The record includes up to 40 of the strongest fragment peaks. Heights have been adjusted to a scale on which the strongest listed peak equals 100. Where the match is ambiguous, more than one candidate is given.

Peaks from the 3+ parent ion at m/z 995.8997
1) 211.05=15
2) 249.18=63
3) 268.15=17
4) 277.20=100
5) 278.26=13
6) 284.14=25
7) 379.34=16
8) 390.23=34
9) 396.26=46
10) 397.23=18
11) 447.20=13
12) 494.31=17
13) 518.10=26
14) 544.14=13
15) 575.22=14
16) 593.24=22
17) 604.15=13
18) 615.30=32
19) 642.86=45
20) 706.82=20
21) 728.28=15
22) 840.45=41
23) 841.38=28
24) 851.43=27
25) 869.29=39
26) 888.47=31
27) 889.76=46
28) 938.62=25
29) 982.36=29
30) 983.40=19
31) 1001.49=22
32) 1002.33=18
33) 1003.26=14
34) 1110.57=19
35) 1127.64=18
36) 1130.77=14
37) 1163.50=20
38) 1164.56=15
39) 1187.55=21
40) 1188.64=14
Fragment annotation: 249.18 = a2; 277.20 = b2; 390.23 = b3; 544.14 = y6; 604.15 = b5 or b10++; 615.30 = y7; 642.86 = y13++; 706.82 = y14++; 728.28 = y8; 840.45 = y17++; 851.43 = b7-H2O or b15++; 869.29 = b7; 888.47 = y9; 889.76 = y18++; 938.62 = y19++; 982.36 = b8; 983.40 = b8 iso1; 1001.49 = y10; 1002.33 = y10 iso1; 1110.57 = b9; 1127.64 = y22++; 1187.55 = y12; 1188.64 = y12 iso1
Peptide: IYIVDQHLKPVPIGKPGELC(cam)IAGAGLAR
Confidence in the match: almost certain, 99%
Formula: C136H225N37O36S
Error: +4.7 ppm
Intensity explained: 68%
Bond coverage: 16 of 27
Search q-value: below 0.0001
Protein: Polyketide synthase PksN (pksN, O31782)
Precursor neutral mass: 2984.677 Da

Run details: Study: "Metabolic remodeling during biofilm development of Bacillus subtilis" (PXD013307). The sample comes from Bacillus subtilis subsp. subtilis NCIB 3610 = ATCC 6051 = DSM 10. Sample details: strain: NCIB 3610; material: pellicle biofilm cells; time: 28 h. Enzymatic digestion was performed using trypsin. Fragmentation was done with HCD. Low-resolution MS/MS; allow 0.5 m/z on fragment masses.